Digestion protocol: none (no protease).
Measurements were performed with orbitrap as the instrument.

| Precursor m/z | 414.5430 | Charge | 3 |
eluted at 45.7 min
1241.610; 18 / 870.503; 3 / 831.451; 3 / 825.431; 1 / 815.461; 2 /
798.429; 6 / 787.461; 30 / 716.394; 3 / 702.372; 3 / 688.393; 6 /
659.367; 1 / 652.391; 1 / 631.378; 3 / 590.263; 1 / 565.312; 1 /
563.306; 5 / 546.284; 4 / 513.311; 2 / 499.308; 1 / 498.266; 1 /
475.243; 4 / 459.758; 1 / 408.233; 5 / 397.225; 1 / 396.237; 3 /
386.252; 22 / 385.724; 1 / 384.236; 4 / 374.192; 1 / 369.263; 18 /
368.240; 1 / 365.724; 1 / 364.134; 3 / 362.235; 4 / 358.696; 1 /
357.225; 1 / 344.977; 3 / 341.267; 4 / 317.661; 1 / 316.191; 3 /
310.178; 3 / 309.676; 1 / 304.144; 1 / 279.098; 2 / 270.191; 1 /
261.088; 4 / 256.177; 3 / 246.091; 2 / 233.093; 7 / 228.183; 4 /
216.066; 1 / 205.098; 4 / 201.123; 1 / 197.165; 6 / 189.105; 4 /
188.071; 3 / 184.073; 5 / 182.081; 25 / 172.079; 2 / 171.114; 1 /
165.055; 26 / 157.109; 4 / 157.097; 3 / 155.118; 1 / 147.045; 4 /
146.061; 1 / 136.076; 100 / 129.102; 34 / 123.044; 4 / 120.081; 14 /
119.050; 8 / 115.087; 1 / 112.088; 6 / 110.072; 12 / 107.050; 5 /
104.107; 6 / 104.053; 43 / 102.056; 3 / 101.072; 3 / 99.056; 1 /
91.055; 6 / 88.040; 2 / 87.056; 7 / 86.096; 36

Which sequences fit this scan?
* RM(ox)KNIGVMNY (confidence 0.99)

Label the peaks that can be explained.
86.096,immonium L/I
87.056,immonium N
104.053,immonium M
112.088,immonium R-17
136.076,immonium Y
182.081,y1
279.098,y2-17
304.144,b2
358.696,b6^2
368.240,b3-64
408.233,b7^2
546.284,b4
652.391,b6-64
659.367,b5
688.393,a6
716.394,b6
787.461,a7
798.429,b7-17
815.461,b7
1241.610,prec

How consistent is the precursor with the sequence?
The expected m/z is 414.5425, making the error +1.2 ppm.

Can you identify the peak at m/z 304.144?
It is b2 at m/z 304.144: the first 2 residues (RM), charge 1+.

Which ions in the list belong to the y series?
y1.